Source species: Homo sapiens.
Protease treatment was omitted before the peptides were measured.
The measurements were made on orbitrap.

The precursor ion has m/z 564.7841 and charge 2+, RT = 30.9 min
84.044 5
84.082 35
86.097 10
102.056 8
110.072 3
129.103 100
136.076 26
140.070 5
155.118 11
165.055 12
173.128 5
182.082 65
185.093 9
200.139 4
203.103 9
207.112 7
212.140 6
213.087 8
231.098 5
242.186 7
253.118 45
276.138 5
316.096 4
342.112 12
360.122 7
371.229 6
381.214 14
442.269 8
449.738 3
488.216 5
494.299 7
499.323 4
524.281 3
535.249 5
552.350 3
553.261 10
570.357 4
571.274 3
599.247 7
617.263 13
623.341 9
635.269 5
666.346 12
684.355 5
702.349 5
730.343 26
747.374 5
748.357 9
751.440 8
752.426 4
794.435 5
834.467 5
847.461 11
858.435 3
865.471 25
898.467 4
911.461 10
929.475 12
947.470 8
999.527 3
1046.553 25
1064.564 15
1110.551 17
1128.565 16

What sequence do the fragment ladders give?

Precursor record: m/z 564.7841 | charge 2+ | neutral mass 1127.554 Da.

The y-ion series, read from the C-terminus, with a start of 19.018 (water plus a proton):
y1 182.082: +163.064 = Y
y2 253.118: +71.036 = A
y3 381.214: +128.096 = K
y4 494.299: +113.085 = L/I
y5 623.341: +129.042 = E
y6 751.440: +128.099 = K
y7 898.467: +147.027 = M(+15.99)
y8 999.527: +101.060 = T
Gap from the last y ion to MH+: 129.03 = E

In the b series, reading runs from the N-terminus and begins at a proton (1.007):
b2 231.098: +230.091 = a gap that could be E + T, or M + V
b 635.269: +404.171 = a gap, left open
b 748.357: +113.088 = L/I
From the end of the b ladder to the whole peptide (MH+, less water): 362.19 = a gap, left open

The matched sequence, ETM[Oxidation]KELKAY, has a theoretical mass of 1127.553 Da. The ladders do not distinguish L from I.

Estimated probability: 0.99
Peak assignments:
immonium E-H2O	84.044
immonium K-NH3	84.082
immonium L/I	86.097
a1	102.056
immonium Y	136.076
y1	182.082
int(KA)	200.139
a2	203.103
b2-H2O	213.087
b2	231.098
int(LK)	242.186
y2	253.118
int(M[Oxidation]K)	276.138
b3-H2O	360.122
int(KEL)	371.229
y3	381.214
int(ELKA)	442.269
y7++	449.738
b4-H2O	488.216
y4	494.299
int(KELK)	499.323
b5-CH4SO	571.274
b5-H2O	617.263
y5	623.341
b5	635.269
b6-CH4SO	684.355
b6-H2O	730.343
b6	748.357
y6	751.440
b7-H2O	858.435
y7	898.467
b8-H2O	929.475
y8	999.527
parent	1128.565